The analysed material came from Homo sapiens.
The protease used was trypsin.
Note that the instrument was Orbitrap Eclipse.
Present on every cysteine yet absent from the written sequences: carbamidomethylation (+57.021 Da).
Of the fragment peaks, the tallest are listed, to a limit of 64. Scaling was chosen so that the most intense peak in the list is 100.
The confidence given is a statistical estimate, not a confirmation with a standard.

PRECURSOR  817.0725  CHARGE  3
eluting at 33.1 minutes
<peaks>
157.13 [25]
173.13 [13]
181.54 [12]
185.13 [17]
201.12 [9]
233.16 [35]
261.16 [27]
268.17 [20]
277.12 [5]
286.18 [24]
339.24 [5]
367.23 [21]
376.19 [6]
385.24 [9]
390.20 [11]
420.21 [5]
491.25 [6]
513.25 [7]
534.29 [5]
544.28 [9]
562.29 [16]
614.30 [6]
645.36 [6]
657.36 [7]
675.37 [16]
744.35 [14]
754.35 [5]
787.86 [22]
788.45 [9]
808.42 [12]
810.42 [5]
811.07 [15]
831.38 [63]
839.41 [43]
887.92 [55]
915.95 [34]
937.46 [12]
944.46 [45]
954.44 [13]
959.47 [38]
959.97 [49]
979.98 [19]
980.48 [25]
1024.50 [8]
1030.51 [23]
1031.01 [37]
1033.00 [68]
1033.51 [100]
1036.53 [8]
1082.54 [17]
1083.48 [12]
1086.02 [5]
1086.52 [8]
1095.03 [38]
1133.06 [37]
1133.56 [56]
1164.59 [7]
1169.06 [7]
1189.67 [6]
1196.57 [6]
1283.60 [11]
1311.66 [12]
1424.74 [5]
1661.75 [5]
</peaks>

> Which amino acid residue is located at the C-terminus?
Arginine, written R.

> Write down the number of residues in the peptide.
Number of residues: 22.

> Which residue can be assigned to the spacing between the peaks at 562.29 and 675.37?
The interval measures 113.08 and matches leucine or isoleucine (L/I), residue mass 113.08.

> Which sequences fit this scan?
LFETALLSSGFSLEDPQTHSNR
Posterior probability: 99%

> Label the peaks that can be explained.
157.13 = internal-AL-CO, 173.13 = internal-LS-CO, 185.13 = internal-AL, 201.12 = internal-LS, 233.16 = a_2, 261.16 = b_2, 268.17 = internal-TAL-H2O, 277.12 = internal-FE, 286.18 = internal-TAL, 376.19 = y_3, 385.24 = internal-ALLS, 390.20 = b_3, 420.21 = y_7++, 491.25 = b_4, 513.25 = y_4, 534.29 = a_5, 544.28 = b_5-H2O, 562.29 = b_5, 614.30 = y_5, 657.36 = b_6-H2O, 675.37 = b_6, 744.35 = y_13++, 787.86 = y_14++, 788.45 = b_7, 811.07 = precursor-H2O+++, 831.38 = y_15++, 839.41 = y_7, 887.92 = y_16++, 944.46 = y_17++, 954.44 = y_8, 979.98 = y_18++, 980.48 = y_18++ iso1, 1030.51 = y_19++, 1031.01 = y_19++ iso1, 1083.48 = y_9, 1086.02 = y_20-H2O++, 1086.52 = y_20-NH3++, 1095.03 = y_20++, 1196.57 = y_10, 1283.60 = y_11, 1661.75 = y_15

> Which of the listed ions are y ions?
y3, y4, y5, y7, y8, y9, y10, y11, y13, y14, y15, y16, y17, y18, y19 and y20.